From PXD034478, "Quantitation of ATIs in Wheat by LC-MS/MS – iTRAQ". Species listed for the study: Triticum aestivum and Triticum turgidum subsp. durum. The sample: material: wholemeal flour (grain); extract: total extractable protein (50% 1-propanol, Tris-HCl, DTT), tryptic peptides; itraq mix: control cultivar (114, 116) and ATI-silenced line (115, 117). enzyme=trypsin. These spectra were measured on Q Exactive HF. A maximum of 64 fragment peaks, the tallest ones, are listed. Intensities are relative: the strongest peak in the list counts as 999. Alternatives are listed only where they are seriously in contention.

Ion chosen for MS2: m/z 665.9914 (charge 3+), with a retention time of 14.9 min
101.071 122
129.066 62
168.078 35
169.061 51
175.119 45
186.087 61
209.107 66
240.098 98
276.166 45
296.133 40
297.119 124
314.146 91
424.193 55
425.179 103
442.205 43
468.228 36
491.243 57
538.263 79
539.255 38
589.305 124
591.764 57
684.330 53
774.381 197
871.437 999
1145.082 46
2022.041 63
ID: QGQQLEQGQQPGQGQQTR
ID confidence: 0.99
Competing matches: none close
Mods: none
Elemental formula: C79H130N30O31
Monoisotopic mass: 1994.9518 Da
Share of listed intensity explained: 83%
Cleavages seen: 9 of 17
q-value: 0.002
Measured neutral mass: 1994.952 Da
Order taken from the database: Q1-G2, L5-E6, Q7-Q10, G12-Q13, G14-Q16
Annotated peaks: a1 at 101.071; b2-H2O at 168.078; b2-NH3 at 169.061; y1 at 175.119; b2 at 186.087; y2 at 276.166; b3-H2O at 296.133; b3-NH3 at 297.119; b3 at 314.146; b4-H2O at 424.193; b4-NH3 at 425.179; b4 at 442.205; y9-H2O++ at 491.243; b5-NH3 at 538.263; y5 at 589.305; b6 at 684.330; y7 at 774.381; y8 at 871.437